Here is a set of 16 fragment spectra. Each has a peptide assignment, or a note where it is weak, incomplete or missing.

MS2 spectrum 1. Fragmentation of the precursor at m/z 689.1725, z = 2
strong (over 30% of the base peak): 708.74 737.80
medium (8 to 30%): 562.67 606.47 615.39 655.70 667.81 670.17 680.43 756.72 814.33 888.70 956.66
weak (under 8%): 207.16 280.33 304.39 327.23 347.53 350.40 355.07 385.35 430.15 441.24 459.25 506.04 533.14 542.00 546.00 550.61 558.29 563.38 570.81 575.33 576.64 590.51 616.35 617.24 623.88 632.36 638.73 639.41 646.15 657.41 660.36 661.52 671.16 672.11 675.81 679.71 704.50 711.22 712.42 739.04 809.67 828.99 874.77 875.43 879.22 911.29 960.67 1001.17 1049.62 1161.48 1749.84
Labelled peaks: no assignments
Candidate peptides: none found

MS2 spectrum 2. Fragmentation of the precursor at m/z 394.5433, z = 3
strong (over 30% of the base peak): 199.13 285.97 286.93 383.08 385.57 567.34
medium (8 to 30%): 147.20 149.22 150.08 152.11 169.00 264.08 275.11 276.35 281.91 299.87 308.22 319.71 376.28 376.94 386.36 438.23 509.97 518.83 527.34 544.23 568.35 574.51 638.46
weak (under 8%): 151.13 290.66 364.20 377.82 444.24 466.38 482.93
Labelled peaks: 147.20 (y1) | 275.11 (y2) | 308.22 (b6++) | 319.71 (y5++) | 438.23 (y3) | 527.34 (y9++) | 544.23 (b5) | 567.34 (y4) | 568.35 (y4 iso1) | 638.46 (y5)
Candidate peptides: {"KKSEAAEYQK": "90%"}
Precursor error: -0.6 ppm
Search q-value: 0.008

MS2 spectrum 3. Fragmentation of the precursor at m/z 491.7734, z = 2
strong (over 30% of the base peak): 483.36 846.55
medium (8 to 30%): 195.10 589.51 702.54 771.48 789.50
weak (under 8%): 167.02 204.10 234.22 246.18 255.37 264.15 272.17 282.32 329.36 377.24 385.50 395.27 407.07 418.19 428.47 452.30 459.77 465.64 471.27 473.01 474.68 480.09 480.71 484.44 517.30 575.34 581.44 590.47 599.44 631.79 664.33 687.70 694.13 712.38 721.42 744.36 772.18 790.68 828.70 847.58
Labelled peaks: no assignments
Candidate peptides: unknown

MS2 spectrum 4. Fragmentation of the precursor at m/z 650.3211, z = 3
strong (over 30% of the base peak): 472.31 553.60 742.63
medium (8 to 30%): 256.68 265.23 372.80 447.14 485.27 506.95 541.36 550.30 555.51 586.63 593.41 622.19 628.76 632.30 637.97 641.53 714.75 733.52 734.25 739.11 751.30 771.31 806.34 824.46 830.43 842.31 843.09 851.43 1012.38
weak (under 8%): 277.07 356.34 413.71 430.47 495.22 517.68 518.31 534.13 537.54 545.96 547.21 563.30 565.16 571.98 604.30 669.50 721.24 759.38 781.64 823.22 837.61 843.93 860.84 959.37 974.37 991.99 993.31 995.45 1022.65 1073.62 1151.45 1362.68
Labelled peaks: no assignments
Candidate peptides: no confident match

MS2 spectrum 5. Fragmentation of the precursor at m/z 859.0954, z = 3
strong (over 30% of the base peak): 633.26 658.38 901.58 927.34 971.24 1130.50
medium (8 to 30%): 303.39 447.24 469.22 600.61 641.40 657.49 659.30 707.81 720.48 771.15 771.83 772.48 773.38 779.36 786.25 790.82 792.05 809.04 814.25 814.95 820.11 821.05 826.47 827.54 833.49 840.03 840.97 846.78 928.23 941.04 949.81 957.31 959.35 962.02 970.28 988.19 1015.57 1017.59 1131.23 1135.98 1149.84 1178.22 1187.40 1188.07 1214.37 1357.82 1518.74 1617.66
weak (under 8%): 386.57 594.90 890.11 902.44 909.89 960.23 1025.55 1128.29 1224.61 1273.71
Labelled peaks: no assignments
Candidate peptides: none found

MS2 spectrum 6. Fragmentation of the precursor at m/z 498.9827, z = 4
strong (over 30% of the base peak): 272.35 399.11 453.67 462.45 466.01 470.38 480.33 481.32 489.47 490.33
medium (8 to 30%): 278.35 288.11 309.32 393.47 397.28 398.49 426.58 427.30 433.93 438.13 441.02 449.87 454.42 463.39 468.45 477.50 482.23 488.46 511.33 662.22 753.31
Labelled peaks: no assignments
Candidate peptides: no reliable match

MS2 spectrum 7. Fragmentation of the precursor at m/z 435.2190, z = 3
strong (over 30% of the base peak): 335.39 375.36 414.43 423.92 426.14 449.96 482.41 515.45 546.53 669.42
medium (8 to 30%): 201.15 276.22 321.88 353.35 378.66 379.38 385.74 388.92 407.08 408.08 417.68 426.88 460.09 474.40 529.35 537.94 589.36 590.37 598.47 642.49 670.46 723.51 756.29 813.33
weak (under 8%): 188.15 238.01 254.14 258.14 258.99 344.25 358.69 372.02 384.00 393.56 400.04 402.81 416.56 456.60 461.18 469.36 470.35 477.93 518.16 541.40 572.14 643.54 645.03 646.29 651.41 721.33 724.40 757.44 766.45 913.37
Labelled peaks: no assignments
Candidate peptides: unassigned

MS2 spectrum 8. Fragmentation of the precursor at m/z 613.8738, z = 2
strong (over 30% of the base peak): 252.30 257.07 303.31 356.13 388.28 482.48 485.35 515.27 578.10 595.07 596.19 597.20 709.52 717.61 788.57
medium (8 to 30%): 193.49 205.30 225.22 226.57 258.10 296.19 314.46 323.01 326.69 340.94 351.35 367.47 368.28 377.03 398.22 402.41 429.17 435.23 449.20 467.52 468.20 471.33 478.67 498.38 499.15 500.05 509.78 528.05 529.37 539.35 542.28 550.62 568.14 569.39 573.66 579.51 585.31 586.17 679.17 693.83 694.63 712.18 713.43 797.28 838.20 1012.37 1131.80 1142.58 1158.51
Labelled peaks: no assignments
Candidate peptides: no peptide assigned

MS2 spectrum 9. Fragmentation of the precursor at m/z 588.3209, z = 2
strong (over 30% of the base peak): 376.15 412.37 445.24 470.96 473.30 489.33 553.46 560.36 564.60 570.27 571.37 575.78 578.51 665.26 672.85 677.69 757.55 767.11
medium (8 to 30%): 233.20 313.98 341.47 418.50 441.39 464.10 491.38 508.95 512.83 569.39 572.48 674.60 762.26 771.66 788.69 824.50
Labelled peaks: no assignments
Candidate peptides: unknown

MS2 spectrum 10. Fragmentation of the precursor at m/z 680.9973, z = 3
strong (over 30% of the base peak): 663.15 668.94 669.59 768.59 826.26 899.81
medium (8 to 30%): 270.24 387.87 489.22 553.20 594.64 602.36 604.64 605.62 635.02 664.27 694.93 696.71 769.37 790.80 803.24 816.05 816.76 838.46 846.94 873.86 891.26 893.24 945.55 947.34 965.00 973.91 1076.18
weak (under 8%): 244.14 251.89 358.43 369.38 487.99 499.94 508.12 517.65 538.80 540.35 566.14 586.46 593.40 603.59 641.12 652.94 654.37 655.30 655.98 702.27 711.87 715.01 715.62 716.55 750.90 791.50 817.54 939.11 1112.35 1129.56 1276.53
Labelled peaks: 244.14 (b2) | 489.22 (b4-NH3) | 538.80 (b9-H2O++) | 602.36 (y5) | 694.93 (y12++) | 715.62 (y6) | 768.59 (y13++) | 826.26 (y14++) | 891.26 (b15++ or y15-NH3++) | 899.81 (y15++) | 939.11 (b16-H2O++) | 947.34 (y8 or y16-H2O++)
Candidate peptides: {"ENFDFRPGMMTINLDLK": "98%"}
Precursor error: -5.3 ppm
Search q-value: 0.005

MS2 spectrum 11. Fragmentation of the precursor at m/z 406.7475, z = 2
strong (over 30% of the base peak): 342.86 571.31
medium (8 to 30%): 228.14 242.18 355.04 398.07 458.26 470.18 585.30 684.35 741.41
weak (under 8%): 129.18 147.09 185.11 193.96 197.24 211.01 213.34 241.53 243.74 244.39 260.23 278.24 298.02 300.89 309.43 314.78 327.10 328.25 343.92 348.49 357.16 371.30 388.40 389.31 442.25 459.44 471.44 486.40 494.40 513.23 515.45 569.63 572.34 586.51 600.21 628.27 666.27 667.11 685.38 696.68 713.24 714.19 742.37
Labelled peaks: 147.09 (y1) | 228.14 (y2-H2O) | 242.18 (b3) | 342.86 (y6++) | 355.04 (b4) | 371.30 (y7++) | 458.26 (y4) | 459.44 (y4 iso1) | 470.18 (b5) | 571.31 (y5) | 572.34 (y5 iso1) | 684.35 (y6) | 685.38 (y6 iso1) | 741.41 (y7) | 742.37 (y7 iso1)
Candidate peptides: {"AGIIDPVK": "90%"}
Precursor error: +0.1 ppm

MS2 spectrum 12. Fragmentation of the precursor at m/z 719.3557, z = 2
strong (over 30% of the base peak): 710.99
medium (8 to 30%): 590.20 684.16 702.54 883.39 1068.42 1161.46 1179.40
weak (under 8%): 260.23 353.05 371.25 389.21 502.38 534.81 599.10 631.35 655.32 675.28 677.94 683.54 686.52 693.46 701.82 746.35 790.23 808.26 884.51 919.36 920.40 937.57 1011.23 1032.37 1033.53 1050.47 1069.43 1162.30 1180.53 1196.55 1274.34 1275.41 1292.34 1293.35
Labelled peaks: no assignments
Candidate peptides: unassigned

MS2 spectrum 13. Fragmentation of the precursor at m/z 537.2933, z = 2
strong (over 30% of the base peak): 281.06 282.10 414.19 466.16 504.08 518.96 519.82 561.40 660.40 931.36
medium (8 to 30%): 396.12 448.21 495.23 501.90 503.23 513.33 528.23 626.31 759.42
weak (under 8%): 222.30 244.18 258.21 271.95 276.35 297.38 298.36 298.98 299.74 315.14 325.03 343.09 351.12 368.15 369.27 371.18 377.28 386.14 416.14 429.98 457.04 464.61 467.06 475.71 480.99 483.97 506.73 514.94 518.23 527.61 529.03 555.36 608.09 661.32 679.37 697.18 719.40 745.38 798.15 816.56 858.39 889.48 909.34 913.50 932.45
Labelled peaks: 258.21 (b3) | 343.09 (y2-H2O) | 396.12 (b4-H2O) | 414.19 (b4) | 448.21 (y3) | 466.16 (y7++) | 501.90 (y8++) | 528.23 (precursor-H2O++) | 626.31 (b6) | 660.40 (y5) | 661.32 (y5 iso1) | 816.56 (y6) | 913.50 (y7-H2O) | 931.36 (y7) | 932.45 (y7 iso1)
Candidate peptides: {"AADRLVSWR": "70%", "EKGVVIGESR": "10%"}
Another sequence also explains some of the peaks.

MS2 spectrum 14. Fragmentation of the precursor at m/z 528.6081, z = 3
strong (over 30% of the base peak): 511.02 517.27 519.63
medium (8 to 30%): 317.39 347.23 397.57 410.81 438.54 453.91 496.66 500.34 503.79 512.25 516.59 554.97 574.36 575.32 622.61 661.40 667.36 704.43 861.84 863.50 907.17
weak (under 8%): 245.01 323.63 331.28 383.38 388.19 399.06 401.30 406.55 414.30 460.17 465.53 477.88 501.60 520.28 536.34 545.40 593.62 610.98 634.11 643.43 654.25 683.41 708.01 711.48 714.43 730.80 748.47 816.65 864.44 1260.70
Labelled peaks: no assignments
Candidate peptides: not identified

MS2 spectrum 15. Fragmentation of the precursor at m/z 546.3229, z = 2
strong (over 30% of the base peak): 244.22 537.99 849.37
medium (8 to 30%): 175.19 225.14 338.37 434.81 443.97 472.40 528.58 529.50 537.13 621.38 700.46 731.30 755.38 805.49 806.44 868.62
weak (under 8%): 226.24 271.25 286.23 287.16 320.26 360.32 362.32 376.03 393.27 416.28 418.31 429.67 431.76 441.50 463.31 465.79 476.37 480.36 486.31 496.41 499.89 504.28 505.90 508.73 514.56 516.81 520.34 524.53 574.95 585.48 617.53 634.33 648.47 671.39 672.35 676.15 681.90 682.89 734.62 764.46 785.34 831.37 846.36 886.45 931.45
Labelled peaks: no assignments
Candidate peptides: no confident match

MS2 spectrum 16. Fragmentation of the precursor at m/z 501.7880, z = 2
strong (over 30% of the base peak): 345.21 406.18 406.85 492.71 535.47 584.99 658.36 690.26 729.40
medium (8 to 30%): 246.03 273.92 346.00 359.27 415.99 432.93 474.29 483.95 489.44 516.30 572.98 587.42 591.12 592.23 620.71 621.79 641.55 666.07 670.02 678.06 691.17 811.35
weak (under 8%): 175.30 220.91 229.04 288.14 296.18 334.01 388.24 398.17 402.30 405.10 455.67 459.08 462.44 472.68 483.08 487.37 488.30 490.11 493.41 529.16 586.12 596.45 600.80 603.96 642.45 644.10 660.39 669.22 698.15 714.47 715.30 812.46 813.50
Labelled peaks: 246.03 (a2) | 288.14 (y2) | 345.21 (b3) | 359.27 (y3) | 388.24 (a4) | 398.17 (b4-H2O) | 474.29 (y4) | 492.71 (precursor-H2O++) | 587.42 (y5) | 658.36 (y6) | 715.30 (b7) | 729.40 (y7)
Candidate peptides: {"C[Carbamidomethyl]LAALDALR": "98%"}
Precursor error: +28.5 ppm
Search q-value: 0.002

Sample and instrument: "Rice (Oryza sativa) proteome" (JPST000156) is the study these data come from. Organism: Oryza sativa. Enzymatic digestion was performed using trypsin. Instrument for these spectra: LTQ Orbitrap. Fragments were measured at unit resolution, so match them within 0.5 m/z.